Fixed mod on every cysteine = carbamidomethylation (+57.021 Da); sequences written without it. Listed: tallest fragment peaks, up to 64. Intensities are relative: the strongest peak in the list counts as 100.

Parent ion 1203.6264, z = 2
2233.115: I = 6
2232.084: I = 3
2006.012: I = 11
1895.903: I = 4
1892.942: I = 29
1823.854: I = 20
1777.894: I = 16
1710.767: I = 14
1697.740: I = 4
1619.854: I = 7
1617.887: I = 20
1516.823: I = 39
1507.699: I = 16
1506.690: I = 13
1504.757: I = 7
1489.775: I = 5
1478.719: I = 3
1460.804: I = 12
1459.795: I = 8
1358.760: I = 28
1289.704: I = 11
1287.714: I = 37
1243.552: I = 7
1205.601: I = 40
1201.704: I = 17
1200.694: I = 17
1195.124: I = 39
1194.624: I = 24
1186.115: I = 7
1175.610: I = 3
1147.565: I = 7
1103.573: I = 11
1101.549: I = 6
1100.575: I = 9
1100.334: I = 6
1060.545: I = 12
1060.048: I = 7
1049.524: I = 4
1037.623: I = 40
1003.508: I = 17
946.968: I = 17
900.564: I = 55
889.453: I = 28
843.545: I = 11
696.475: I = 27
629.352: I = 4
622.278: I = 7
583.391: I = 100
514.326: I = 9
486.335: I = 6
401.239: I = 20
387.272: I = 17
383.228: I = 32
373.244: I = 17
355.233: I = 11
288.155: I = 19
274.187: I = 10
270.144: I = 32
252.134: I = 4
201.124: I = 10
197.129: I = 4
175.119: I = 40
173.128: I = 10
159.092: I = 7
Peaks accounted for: 583.391 [y5], 900.564 [y8], 1037.623 [y9], 175.119 [y1], 1195.124 [parent-NH3++], 1516.823 [y14], 1287.714 [y11], 270.144 [b3-H2O], 383.228 [b4-H2O], 1892.942 [y17], 889.453 [y16++], 1358.760 [y12], 696.475 [y6], 1194.624 [parent-H2O++], 401.239 [b4], 1823.854 [b17], 1617.887 [y15], 288.155 [b3], 1201.704 [y10 isotope], 387.272 [y3], 1200.694 [y10], 1003.508 [y18++], 373.244 [a4], 946.968 [y17++], 1507.699 [b14 isotope], 1777.894 [y16], 1710.767 [b16], 1506.690 [b14], 1460.804 [y13 isotope], 1060.545 [y19++ isotope], 1103.573 [y20++], 2006.012 [y18], 843.545 [y7], 274.187 [y2], 201.124 [b2], 173.128 [a2], 514.326 [b5], 1459.795 [y13], 1060.048 [y19++], 486.335 [y4], 197.129 [int. PV], 629.352 [b6]
Candidates, best first:
1. LSSIIDCTGTASYHGFLPVLVR	0.99
PTMs: only the fixed ones; Formula: C108H172N28O32S; Error: -1.3 ppm; Bonds covered: 20 of 21; Protein match: E3 ubiquitin-protein ligase HUWE1 (HUWE1, Q7Z6Z7); Species: Homo sapiens; Neutral mass: 2405.238 Da

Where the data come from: The sample material stems from Homo sapiens. The sample: extract: whole proteome; method: triplex SILAC (light/medium/heavy), basic reversed-phase fractionation, Q Exactive; silac mix: light lenalidomide 1 uM, medium lenalidomide 10 uM, heavy DMSO; fraction: 08. The digesting enzyme was trypsin. Fragmentation was carried out by HCD.